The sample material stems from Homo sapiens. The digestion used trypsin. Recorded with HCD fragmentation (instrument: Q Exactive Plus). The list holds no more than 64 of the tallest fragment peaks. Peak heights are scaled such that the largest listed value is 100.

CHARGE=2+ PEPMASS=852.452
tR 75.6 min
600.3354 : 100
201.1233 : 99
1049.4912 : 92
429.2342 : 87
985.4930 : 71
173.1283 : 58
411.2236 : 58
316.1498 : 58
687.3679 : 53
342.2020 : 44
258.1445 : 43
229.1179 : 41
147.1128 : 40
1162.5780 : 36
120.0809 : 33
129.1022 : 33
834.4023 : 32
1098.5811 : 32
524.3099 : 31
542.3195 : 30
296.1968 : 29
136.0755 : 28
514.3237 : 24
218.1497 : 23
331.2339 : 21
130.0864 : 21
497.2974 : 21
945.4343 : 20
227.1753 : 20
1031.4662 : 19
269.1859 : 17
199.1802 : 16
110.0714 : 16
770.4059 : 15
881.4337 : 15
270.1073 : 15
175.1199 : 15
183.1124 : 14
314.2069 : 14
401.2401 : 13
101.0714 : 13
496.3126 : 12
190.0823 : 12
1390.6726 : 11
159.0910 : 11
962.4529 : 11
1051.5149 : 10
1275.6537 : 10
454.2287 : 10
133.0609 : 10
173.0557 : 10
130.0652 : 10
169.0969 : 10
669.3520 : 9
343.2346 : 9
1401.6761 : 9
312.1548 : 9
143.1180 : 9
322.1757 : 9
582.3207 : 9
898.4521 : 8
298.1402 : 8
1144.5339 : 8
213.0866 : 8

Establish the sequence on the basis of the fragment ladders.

The 2+ precursor ion, m/z 852.452, has neutral mass 1702.889 Da.

Reading from the C-terminal end, the y series starts at water plus a proton (19.018):
y1 147.1128: +128.0950 = K
y2 218.1497: +71.0369 = A
y3 331.2339: +113.0842 = L/I
y ion 600.3354: +269.1015 = residues not identified by this step
y ion 687.3679: +87.0325 = S
y ion 834.4023: +147.0344 = M(+15.99)
y ion 962.4529: +128.0506 = Q
y ion 1049.4912: +87.0383 = S
y ion 1162.5780: +113.0868 = L/I
y ion 1275.6537: +113.0757 = L/I
Intact peptide (MH+) less the final y ion: 428.24 = residues not identified by this step

b ions: N-terminus first, starting mass one proton (1.007):
b2 201.1233: +200.1160 = a gap consistent with L/I + S, or T + V
b3 314.2069: +113.0836 = L/I
b4 429.2342: +115.0273 = D
b5 542.3195: +113.0853 = L/I

From these steps alone: [gap 200.1160]LDLLSQM(ox)S[gap 269.1015]LAK. L is written for L/I.

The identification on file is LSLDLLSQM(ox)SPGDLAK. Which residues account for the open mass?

200.1160 Da is LS, whose residues add up to 200.116.
269.1015 Da is PGD, whose residues add up to 269.101.
The peptide's calculated mass is 1702.881 Da.

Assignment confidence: 0.99
Annotation:
- y1, 147.11
- y2, 218.15
- y3, 331.23
- y6, 600.34
- y7, 687.37
- y8, 834.40
- y9, 962.45
- y10, 1049.49
- y11, 1162.58
- y12, 1275.65
- b2, 201.12
- b3, 314.21
- b4, 429.23
- b5, 542.32
- y1-H2O, 129.10
- y1-NH3, 130.09
- y6-H2O, 582.32
- y7-H2O, 669.35
- y8-CH4SO, 770.41
- y9-NH3, 945.43
- y10-CH4SO, 985.49
- y11-CH4SO, 1098.58
- b2-H2O, 183.11
- b3-H2O, 296.20
- b4-H2O, 411.22
- b5-H2O, 524.31
- a2, 173.13
- a4, 401.24
- a5, 514.32
- int GD, 173.06
- int LL-CO, 199.18
- int LL, 227.18
- int LD, 229.12
- int PGD, 270.11
- int SLD-H2O, 298.14
- int SLD, 316.15
- int LDL, 342.20
- int PGDLA, 454.23
- imm. Q, 101.07